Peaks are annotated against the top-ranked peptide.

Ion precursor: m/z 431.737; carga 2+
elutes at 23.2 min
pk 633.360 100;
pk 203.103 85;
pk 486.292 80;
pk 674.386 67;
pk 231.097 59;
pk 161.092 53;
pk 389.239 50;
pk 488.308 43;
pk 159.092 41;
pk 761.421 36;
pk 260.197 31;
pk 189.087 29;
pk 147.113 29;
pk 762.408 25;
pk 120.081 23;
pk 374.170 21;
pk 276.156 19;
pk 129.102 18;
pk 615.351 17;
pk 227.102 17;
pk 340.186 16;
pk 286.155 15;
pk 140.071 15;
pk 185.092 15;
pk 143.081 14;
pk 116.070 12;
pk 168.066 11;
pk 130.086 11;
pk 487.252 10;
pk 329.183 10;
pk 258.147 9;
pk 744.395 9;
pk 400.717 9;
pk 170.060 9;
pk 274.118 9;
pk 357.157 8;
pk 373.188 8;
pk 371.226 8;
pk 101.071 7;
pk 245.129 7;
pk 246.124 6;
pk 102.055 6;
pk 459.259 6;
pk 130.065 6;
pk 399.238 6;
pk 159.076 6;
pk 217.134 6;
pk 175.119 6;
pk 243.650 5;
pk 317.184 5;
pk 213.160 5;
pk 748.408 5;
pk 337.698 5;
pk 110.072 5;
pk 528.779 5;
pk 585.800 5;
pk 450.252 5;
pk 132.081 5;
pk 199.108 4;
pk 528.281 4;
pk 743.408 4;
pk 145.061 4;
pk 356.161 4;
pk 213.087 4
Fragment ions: 147.113 (y1), 276.156 (y2), 389.239 (y3), 488.308 (y4), 674.386 (y5), 337.698 (y5^2+), 761.421 (y6), 189.087 (b2), 129.102 (y1-18), 130.086 (y1-17), 258.147 (y2-18), 371.226 (y3-18), 329.183 (y5-17^2+), 743.408 (y6-18), 744.395 (y6-17), 357.157 (b3-18), 161.092 (a2), 373.188 (SWV internal), 399.238 (WVL internal), 528.281 (WVLE internal), 102.055 (immonium E), 159.092 (immonium W)
Putative peptide: TSWVLEK
How sure: 0.99
Competing matches: none
PTMs: none; Calculated monoisotopic mass: 861.4596 Da; Backbone bonds with an ion: 6 of 6; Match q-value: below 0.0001; From protein: inorganic diphosphatase (Amuc_1225, B2URG5); Organism: Akkermansia muciniphila; Precursor neutral mass: 861.459 Da; Residues whose order the peaks leave open: none

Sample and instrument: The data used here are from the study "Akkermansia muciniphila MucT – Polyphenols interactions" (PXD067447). This one is from Akkermansia muciniphila ATCC BAA-835. The sample: strain: MucT (ATCC BAA-835); material: cells; medium: basal medium; treatment: vehicle control; time: 21 h. Protein digestion was performed with trypsin. The spectra come from Orbitrap Exploris 480, and fragmentation was by HCD.